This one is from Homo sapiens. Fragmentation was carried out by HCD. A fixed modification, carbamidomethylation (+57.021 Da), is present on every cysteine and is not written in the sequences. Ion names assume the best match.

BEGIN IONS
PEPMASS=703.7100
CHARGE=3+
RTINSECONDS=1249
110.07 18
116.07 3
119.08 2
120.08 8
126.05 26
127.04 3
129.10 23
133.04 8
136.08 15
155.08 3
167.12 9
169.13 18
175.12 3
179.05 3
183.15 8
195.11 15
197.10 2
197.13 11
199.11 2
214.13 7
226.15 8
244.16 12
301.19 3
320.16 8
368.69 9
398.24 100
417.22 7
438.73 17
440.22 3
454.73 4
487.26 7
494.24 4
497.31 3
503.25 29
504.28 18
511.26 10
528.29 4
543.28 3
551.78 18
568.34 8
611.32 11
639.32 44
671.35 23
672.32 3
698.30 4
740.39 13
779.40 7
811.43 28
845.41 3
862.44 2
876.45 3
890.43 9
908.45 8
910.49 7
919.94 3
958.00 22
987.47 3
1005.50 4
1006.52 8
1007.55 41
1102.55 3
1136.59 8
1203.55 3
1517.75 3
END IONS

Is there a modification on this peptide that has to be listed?
The answer is no.

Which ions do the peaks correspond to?
244.16 [y2 +PK], 301.19 [y3 +G], 398.24 [y4 +P], 497.31 [y5 +V], 568.34 [y6 +A], 740.39 [y8 +GD], 811.43 [y9 +A], 910.49 [y10 +V], 1007.55 [y11 +P], 504.28 [y11(2+)], 1136.59 [y12 +E], 958.00 [y19(2+)], 1006.52 [y20(2+) +P], 671.35 [y20(3+)], 195.11 [b2 +PP], 845.41 [b8], 487.26 [b9(2+) +K], 1102.55 [b10 +E], 551.78 [b10(2+)], 129.10 [y1-18], 226.15 [y2-18], 167.12 [a2], 155.08 [PG internal], 169.13 [PV-28 internal], 197.13 [PV internal], 110.07 [imm. H]

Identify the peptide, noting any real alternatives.
PPPLSSEHKEPVAGDAVPGPK (0.90)